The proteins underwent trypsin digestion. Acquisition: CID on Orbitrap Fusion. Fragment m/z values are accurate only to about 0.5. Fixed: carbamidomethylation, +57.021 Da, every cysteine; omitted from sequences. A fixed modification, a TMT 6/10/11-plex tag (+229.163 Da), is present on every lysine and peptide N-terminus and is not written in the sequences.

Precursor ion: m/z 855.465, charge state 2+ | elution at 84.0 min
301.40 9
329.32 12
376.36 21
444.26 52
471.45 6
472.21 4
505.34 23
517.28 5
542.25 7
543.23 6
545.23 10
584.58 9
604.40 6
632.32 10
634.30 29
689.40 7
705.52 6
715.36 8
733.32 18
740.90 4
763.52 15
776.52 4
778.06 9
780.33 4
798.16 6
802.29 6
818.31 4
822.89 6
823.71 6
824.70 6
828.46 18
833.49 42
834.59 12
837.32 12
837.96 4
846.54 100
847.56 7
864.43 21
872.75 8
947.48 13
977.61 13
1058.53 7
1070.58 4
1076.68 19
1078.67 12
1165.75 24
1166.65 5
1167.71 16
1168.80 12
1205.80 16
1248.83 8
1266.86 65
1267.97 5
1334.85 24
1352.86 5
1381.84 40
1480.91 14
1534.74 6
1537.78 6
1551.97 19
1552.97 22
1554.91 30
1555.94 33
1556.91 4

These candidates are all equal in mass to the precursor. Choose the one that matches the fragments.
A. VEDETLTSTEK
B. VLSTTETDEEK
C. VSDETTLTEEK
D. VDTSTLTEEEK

VDTSTLTEEEK, candidate D. Matched b and y ions by option: 6 for A, 8 for B, 8 for C and 20 for D.

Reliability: 0.99
What each peak is: 376.36 y1 +K, 505.34 y2 +E, 634.30 y3 +E, 763.52 y4 +E, 864.43 y5 +T, 977.61 y6 +L, 1078.67 y7 +T, 1165.75 y8 +S, 1266.86 y9 +T, 1381.84 y10 +D, 329.32 b1 +V, 444.26 b2 +D, 545.23 b3 +T, 632.32 b4 +S, 733.32 b5 +T, 947.48 b7 +LT, 1076.68 b8 +E, 1205.80 b9 +E, 1334.85 b10 +E, 1248.83 y9-H2O, 715.36 b5-H2O, 828.46 b6-H2O, 1058.53 b8-H2O, 301.40 a1, 517.28 a3, 604.40 a4, 705.52 a5, 1166.65 y8 isotope, 1267.97 y9 isotope